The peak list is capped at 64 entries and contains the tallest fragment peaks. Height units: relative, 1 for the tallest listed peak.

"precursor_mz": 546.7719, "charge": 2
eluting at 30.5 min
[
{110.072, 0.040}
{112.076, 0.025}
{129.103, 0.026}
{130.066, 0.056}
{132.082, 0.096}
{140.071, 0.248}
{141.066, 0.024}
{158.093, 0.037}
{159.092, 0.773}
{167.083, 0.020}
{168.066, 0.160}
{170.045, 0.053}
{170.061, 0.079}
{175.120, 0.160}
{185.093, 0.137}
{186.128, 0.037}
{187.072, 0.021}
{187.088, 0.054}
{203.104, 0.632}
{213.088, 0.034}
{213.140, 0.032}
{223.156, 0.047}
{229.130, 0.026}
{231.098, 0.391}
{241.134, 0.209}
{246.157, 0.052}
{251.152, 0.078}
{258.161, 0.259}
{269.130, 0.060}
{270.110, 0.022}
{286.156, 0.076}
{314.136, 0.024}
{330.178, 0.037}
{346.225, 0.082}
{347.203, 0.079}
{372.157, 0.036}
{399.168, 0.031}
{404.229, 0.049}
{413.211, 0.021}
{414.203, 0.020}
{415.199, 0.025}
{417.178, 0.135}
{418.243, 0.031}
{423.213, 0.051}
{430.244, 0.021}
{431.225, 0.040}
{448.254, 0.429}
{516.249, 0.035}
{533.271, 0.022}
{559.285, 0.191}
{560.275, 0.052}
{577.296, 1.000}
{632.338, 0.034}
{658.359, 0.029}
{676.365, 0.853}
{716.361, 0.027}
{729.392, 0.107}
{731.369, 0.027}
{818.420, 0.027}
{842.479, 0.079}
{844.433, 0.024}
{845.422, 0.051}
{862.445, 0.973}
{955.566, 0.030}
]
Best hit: TEWVETTAR
ID confidence: confident
Calculated mass: 1091.5247 Da
Error: +4.1 ppm
Protein match: Melanocyte protein PMEL (PMEL, P40967)
Position in protein: 421-429
Protein's organism: Homo sapiens
Order not fixed by the main ion series: T1-E2
Peak identities:
[
{110.072, 0.040} none
{112.076, 0.025} none
{129.103, 0.026} none
{130.066, 0.056} none
{132.082, 0.096} none
{140.071, 0.248} none
{141.066, 0.024} none
{158.093, 0.037} y1-NH3
{159.092, 0.773} imm W
{167.083, 0.020} none
{168.066, 0.160} none
{170.045, 0.053} none
{170.061, 0.079} none
{175.120, 0.160} y1
{185.093, 0.137} none
{186.128, 0.037} none
{187.072, 0.021} none
{187.088, 0.054} none
{203.104, 0.632} a2
{213.088, 0.034} b2-H2O
{213.140, 0.032} none
{223.156, 0.047} none
{229.130, 0.026} y2-NH3
{231.098, 0.391} b2
{241.134, 0.209} none
{246.157, 0.052} y2
{251.152, 0.078} none
{258.161, 0.259} int(WV-CO)
{269.130, 0.060} none
{270.110, 0.022} none
{286.156, 0.076} int(WV)
{314.136, 0.024} none
{330.178, 0.037} y3-NH3
{346.225, 0.082} none
{347.203, 0.079} y3
{372.157, 0.036} none
{399.168, 0.031} b3-H2O
{404.229, 0.049} none
{413.211, 0.021} none
{414.203, 0.020} none
{415.199, 0.025} int(EWV)
{417.178, 0.135} b3
{418.243, 0.031} none
{423.213, 0.051} y7-NH3++
{430.244, 0.021} y4-H2O
{431.225, 0.040} y4-NH3
{448.254, 0.429} y4
{516.249, 0.035} b4
{533.271, 0.022} none
{559.285, 0.191} y5-H2O
{560.275, 0.052} y5-NH3
{577.296, 1.000} y5
{632.338, 0.034} none
{658.359, 0.029} y6-H2O
{676.365, 0.853} y6
{716.361, 0.027} none
{729.392, 0.107} none
{731.369, 0.027} none
{818.420, 0.027} none
{842.479, 0.079} none
{844.433, 0.024} y7-H2O
{845.422, 0.051} y7-NH3
{862.445, 0.973} y7
{955.566, 0.030} none
]

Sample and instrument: The biological material was derived from Homo sapiens. Fragmentation technique: HCD.